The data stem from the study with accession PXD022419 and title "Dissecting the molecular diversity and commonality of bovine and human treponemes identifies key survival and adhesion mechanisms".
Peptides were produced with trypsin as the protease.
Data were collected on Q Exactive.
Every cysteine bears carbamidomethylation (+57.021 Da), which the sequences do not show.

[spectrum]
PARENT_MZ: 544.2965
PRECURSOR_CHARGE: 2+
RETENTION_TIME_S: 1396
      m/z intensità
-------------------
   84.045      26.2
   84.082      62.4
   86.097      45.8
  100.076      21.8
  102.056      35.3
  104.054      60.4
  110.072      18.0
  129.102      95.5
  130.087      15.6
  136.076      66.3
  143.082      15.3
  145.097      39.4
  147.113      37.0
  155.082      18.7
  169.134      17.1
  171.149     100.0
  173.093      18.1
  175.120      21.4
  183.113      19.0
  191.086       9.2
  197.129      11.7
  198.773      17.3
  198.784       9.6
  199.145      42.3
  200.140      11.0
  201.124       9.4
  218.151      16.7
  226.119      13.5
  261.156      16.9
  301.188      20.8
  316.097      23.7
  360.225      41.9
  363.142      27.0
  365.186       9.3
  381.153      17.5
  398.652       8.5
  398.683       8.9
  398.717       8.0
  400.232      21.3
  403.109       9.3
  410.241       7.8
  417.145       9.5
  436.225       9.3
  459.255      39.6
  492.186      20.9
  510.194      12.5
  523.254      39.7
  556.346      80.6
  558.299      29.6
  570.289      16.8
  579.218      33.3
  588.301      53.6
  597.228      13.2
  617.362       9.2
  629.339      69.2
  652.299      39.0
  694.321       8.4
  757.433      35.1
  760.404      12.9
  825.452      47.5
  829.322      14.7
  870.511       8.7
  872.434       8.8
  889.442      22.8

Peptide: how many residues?
A total of 10 residues.

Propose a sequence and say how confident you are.
VVEGM[+15.9949]PVVNK (very strong, 99%)

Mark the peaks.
{"y1": 147.113, "y2": 261.156, "y3": 360.225, "y5": 556.346, "y7": 760.404, "y8": 889.442, "b2": 199.145, "y1-H2O": 129.102, "y1-NH3": 130.087, "y8-CH4SO": 825.452, "y8-H2O++": 436.225, "a2": 171.149, "int(PVVN)": 410.241, "Imm-E-H2O": 84.045, "Imm-K-NH3": 84.082, "Imm-E": 102.056, "Imm-M": 104.054}
Probable co-eluting peptide: ENHESYSMESAM[+15.9949]AK (3+, m/z 543.89): y2 218.151, y3 365.186, b3 381.153, b4 510.194, y5 523.254, b5 597.228, y6 652.299